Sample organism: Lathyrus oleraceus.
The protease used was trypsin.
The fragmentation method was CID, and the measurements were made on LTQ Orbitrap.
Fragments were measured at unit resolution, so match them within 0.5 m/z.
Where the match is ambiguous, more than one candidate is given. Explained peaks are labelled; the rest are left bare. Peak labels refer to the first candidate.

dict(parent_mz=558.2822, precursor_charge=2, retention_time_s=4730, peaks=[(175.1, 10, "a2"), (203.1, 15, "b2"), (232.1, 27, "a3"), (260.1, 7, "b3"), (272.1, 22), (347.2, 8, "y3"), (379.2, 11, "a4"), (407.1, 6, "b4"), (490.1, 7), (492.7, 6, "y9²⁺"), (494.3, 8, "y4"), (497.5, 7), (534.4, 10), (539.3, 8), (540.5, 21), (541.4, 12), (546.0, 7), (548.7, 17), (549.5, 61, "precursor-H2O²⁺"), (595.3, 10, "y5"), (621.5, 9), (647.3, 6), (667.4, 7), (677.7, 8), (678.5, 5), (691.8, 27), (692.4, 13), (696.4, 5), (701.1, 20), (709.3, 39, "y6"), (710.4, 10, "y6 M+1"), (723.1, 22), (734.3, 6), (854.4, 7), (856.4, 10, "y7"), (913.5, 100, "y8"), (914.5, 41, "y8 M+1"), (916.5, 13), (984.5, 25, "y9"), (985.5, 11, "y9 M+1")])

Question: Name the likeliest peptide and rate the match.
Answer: MAGFNTFTVK, secure